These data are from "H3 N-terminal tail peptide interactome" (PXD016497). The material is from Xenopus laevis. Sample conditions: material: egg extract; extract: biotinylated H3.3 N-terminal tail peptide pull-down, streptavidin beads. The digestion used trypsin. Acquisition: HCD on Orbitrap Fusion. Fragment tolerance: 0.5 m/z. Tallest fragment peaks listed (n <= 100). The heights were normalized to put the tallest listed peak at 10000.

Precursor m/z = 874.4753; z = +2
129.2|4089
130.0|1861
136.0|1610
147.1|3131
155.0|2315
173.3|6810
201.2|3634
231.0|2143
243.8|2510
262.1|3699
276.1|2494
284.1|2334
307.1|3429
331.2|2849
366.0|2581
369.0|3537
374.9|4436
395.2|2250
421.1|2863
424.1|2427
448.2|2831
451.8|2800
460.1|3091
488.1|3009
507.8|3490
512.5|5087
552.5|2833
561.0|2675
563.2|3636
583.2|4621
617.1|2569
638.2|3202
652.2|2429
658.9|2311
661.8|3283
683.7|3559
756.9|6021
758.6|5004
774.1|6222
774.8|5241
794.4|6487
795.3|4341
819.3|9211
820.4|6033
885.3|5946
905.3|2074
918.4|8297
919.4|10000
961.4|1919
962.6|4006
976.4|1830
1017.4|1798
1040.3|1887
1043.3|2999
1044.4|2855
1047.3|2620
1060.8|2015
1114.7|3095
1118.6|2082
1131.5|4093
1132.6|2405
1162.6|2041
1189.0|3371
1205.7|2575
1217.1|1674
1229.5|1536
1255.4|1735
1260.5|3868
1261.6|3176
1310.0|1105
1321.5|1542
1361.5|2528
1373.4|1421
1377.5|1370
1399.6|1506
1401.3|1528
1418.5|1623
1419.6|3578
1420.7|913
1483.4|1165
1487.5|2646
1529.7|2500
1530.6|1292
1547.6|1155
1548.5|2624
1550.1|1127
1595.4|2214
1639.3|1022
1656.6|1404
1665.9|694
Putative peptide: TVEGTENVVSSTGIVKK, 0.50; alternatively TVEGTENVVSSTGLVKK, 0.50
Leucine and isoleucine cannot be told apart here.
Observed mass: 1746.936 Da
Identified fragments (best match): 819.3 y8 | 918.4 y9 | 820.4 y8 iso1 | 774.8 y15^2 | 1131.5 y11 | 1260.5 y12 | 201.2 b2 | 369.0 b4-H2O | 1261.6 y12 iso1 | 147.1 y1 | 460.1 y9^2 or a5 | 488.1 b5 | 617.1 b6 | 1361.5 y13 | 1529.7 y15-H2O | 1132.6 y11 iso1 | 1017.4 y10 | 1418.5 y14 | 1530.6 y15-H2O iso1 | 1547.6 y15